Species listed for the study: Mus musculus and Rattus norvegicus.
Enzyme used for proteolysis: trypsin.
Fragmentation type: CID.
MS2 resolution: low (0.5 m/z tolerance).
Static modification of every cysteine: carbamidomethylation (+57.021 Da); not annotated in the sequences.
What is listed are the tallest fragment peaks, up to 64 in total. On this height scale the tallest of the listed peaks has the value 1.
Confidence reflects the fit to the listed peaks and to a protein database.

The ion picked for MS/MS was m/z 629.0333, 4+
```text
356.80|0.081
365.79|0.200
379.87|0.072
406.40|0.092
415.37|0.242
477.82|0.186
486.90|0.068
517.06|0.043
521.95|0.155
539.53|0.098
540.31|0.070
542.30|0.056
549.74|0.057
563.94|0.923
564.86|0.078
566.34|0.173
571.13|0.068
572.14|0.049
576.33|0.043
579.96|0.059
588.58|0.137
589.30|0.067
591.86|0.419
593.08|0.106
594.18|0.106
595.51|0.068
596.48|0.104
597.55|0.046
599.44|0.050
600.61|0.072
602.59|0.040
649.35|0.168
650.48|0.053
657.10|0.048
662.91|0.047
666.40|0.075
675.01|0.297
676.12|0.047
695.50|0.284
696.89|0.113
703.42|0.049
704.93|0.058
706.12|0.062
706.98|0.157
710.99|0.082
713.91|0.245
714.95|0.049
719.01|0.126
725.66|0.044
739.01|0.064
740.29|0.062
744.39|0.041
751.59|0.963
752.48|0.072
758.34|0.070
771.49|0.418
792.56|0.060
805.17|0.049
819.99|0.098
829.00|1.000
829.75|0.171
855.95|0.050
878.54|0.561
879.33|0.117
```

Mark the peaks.
596.48 -> y4; 591.86 -> y9++; 649.35 -> y10++ +D; 713.91 -> y11++ +E; 771.49 -> y12++ +D; 829.00 -> y13++ +D; 878.54 -> y14++ +V; 758.34 -> b6; 406.40 -> b10+++; 819.99 -> y13-H2O++; 706.98 -> b12-H2O++; 597.55 -> y4 isotope

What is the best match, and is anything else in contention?
* HSKEYIVDDEDVESRDEYER 99%